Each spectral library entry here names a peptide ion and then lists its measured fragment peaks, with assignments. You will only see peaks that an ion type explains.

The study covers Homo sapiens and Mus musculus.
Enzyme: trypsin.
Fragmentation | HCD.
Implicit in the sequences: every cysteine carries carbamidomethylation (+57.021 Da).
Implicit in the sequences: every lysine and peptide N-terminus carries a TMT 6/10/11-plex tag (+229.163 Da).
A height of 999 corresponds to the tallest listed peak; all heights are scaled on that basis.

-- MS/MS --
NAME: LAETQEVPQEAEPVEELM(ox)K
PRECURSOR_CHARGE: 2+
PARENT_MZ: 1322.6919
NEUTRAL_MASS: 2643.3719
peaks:
901.479 (rel. 999) (b(6))
1000.549 (rel. 759) (b(7))
230.169 (rel. 436) (tag ion)
1026.598 (rel. 363) (y(7)-64)
873.484 (rel. 316) (a(6))
343.254 (rel. 312) (b(1))
543.332 (rel. 300) (b(3))
772.440 (rel. 249) (b(5))
414.290 (rel. 218) (b(2))
644.383 (rel. 212) (b(4))
376.277 (rel. 197) (y(1))
459.312 (rel. 175) (y(2)-64)
972.557 (rel. 173) (a(7))
315.258 (rel. 145) (a(1))
572.399 (rel. 131) (y(3)-64)
1226.679 (rel. 119) (y(9)-64)
830.483 (rel. 99) (y(5)-64)
355.161 (rel. 92) (int(PQE))
555.240 (rel. 86) (int(PQEAE))
455.214 (rel. 86) (int(EPVE))
426.196 (rel. 81) (int(PQEA))
515.333 (rel. 79) (a(3))
1090.603 (rel. 77) (y(7))
754.422 (rel. 73) (b(5)-18)
1554.776 (rel. 67) (b(12))
359.155 (rel. 65) (int(ETQ))
226.118 (rel. 64) (int(PQ))
1290.689 (rel. 64) (y(9))
744.440 (rel. 52) (a(5))
616.388 (rel. 52) (a(4))
523.303 (rel. 51) (y(2))
Est. probability: 99%